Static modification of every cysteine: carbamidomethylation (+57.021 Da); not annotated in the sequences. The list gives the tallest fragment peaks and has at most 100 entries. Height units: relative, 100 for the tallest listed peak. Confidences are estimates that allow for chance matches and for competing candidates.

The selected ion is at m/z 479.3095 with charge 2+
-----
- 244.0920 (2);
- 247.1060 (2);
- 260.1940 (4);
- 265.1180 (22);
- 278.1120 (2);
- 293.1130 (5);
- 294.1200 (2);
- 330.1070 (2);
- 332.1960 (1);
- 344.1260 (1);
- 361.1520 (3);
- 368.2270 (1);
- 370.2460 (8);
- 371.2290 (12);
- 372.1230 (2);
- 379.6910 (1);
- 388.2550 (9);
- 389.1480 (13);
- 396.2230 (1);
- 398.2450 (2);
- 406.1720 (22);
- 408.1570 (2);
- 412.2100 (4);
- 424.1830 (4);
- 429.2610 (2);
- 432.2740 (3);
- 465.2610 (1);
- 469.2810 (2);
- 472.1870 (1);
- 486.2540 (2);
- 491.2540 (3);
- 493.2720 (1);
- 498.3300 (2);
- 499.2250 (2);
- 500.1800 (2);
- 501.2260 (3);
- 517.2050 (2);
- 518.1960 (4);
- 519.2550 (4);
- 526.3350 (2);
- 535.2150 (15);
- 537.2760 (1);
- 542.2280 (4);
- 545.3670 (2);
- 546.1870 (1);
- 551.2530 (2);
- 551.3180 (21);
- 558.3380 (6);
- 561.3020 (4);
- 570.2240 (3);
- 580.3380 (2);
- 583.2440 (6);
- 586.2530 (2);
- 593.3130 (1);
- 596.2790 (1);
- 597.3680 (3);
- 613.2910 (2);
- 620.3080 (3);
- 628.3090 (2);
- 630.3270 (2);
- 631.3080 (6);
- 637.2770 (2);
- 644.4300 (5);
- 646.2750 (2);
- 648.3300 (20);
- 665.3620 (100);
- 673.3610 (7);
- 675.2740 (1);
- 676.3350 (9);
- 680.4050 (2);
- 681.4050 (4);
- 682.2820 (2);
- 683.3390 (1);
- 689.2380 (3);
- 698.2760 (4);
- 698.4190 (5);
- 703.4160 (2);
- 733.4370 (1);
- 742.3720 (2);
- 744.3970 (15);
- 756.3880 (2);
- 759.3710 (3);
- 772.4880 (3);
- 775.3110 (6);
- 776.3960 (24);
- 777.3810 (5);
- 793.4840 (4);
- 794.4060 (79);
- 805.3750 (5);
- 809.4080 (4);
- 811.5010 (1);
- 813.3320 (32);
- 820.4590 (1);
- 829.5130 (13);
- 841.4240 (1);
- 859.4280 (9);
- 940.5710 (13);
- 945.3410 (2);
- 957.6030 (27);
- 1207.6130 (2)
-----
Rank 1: KGQVLATIK
Confidence in the match: 90%
Mods: none | Precursor mass error: +2.7 ppm
What each peak is: 260.1940 y2, 396.2230 b4-NH3, 432.2740 y4, 526.3350 b5, 545.3670 y5, 580.3380 b6-NH3, 597.3680 b6, 644.4300 y6, 680.4050 b7-H2O, 681.4050 b7-NH3, 698.4190 b7, 772.4880 y7, 793.4840 b8-H2O, 811.5010 b8, 829.5130 y8, 957.6030 precursor
Apparently also in the isolation window: YENYQIK (2+, m/z 479.24): 293.1130 b2, 388.2550 y3, 551.3180 y4, 665.3620 y5, 698.2760 b5, 794.4060 y6

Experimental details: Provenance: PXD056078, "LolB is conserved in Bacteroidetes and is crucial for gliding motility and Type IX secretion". The sample analysed here came from Flavobacterium johnsoniae. Protease: trypsin. Measurements were performed with timsTOF Pro as the instrument.